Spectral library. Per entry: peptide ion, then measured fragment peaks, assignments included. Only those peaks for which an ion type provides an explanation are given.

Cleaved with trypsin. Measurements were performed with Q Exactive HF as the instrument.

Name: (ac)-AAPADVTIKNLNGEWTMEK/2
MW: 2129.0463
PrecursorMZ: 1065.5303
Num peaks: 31
129.102 20 y1-H2O
130.086 9 y1-NH3
147.113 13 y1
157.096 3 a2
159.091 15 imm W
185.091 4 b2
240.134 9 APA internal
258.145 11 y2-H2O
276.155 9 y2
282.145 13 b3
284.124 100 PAD internal
316.152 5 DVT internal
383.192 17 PADV internal
407.196 15 y3
468.210 7 b5
484.240 13 PADVT internal
508.247 13 y4
567.280 6 b6
650.312 5 b7-H2O
668.321 5 b7
694.322 14 y5
880.393 9 y7
994.423 8 y8
1107.504 7 y9
1203.538 3 y10-H2O
1204.543 3 y10-NH3
1221.562 11 y10
1331.650 3 y11-H2O
1349.636 11 y11
1462.740 3 y12
1563.786 7 y13
Assignment confidence: 99%

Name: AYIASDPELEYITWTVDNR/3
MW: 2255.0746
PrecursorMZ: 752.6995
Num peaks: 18
136.076 100 imm Y
159.092 31 imm W
207.113 59 a2
227.103 44 PE internal
235.107 59 b2
243.133 11 EL internal
272.134 12 y2-NH3
289.162 91 y2
340.186 13 PEL internal
348.192 19 b3
404.187 14 y3
469.227 22 PELE internal
503.257 18 y4
604.302 54 y5
790.381 35 y6
847.393 14 b8
891.431 53 y7
1004.521 16 y8
Assignment confidence: 99%

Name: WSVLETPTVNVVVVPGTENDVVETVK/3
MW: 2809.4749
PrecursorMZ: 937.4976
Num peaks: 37
127.087 10 PG-CO internal
129.102 18 y1-H2O
130.086 12 y1-NH3
147.113 11 y1
155.081 11 PG internal
159.091 82 imm W
171.150 12 VV-CO internal
186.124 19 VN-CO internal
199.144 11 VV internal
201.125 10 TV internal
214.118 23 VN internal
256.105 19 b2-H2O
274.117 19 b2
313.186 15 VNV internal
347.230 17 y3
355.177 31 b3-H2O
373.190 14 b3
385.172 10 PGTE internal
412.217 37 PTVN internal
476.270 22 y4
486.269 13 b4
511.287 31 PTVNV internal
575.339 19 y5
610.351 20 PTVNVV internal
614.240 25 PGTEND internal
615.321 20 b5
644.318 20 y12++
674.400 13 y6
698.346 11 b6-H2O
716.364 11 b6
903.464 17 y8
1032.522 12 y9
1109.558 16 b10-H2O
1127.574 26 b10
1190.593 16 y11
1226.627 22 b11
1287.638 100 y12
Assignment confidence: 99%

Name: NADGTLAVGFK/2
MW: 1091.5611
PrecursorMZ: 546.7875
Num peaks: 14
120.081 63 imm F
129.102 100 y1-H2O
130.086 41 y1-NH3
147.112 42 y1
158.091 71 a2
171.112 17 AV internal
185.128 14 LA internal
186.085 32 b2
294.182 21 y2
351.201 72 y3
450.269 39 y4
521.305 28 y5
634.391 29 y6
792.467 17 y8
Assignment confidence: 99%

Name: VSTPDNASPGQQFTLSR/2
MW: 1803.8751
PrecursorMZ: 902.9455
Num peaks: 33
120.080 3 imm F
169.097 4 b2-H2O
175.119 10 y1
185.091 8 SP internal
187.108 5 b2
197.128 4 TL-H2O internal
201.123 4 LS internal
213.087 15 PD internal
215.139 3 TL internal
230.077 4 DN internal
262.152 7 y2
270.143 7 b3-H2O
273.119 5 NAS internal
296.124 7 TPD-H2O internal
314.137 3 TPD internal
327.129 23 PDN internal
370.174 4 NASP internal
375.234 5 y3
398.168 11 PDNA internal
476.282 8 y4
482.225 3 b5-H2O
485.199 9 PDNAS internal
623.348 10 y5
751.409 9 y6
936.488 9 y8
1016.516 5 y9-NH3
1033.543 100 y9
1102.556 3 y10-H2O
1120.570 37 y10
1191.606 12 y11
1305.640 11 y12
1420.701 5 y13
1517.720 12 y14
Assignment confidence: 99%